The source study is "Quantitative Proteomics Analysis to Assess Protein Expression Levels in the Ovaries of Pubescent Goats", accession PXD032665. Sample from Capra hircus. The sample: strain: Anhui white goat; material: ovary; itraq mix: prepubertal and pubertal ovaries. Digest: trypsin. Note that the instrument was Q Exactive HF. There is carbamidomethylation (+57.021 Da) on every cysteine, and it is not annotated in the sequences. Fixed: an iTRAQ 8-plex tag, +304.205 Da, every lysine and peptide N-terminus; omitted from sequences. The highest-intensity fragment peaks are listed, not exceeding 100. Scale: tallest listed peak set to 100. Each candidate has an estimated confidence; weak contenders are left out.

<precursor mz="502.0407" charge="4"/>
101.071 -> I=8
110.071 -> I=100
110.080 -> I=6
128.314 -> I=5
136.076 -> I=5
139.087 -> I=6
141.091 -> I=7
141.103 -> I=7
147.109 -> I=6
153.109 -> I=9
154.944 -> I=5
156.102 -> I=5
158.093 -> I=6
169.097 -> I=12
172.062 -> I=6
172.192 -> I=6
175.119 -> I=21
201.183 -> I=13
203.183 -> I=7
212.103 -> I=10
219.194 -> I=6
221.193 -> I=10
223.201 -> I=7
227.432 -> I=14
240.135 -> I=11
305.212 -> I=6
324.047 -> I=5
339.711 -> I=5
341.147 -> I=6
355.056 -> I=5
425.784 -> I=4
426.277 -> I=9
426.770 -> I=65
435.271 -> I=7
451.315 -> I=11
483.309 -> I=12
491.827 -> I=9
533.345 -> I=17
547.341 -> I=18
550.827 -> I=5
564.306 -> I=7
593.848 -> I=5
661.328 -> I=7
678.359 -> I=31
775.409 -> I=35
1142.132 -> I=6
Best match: KDLQHPNEFIR 99%
Elemental formula: C76[13C]14H145N25[15N]2O24; Precursor mass error: -1.5 ppm; Bonds covered: 8 of 10; Observed mass: 2004.134 Da; Residues whose order the peaks leave open: K1-D2, F9-I10
What each peak is: 110.071 H immonium, 426.770 b2++, 775.409 y6+, 678.359 y5+, 175.119 y1+, 547.341 b4++, 483.309 b3++, 212.103 internal-PN, 101.071 Q immonium, 661.328 y5-NH3+, 564.306 y4+, 435.271 y3+, 341.147 internal-PNE, 305.212 tag ion, 158.093 y1-NH3+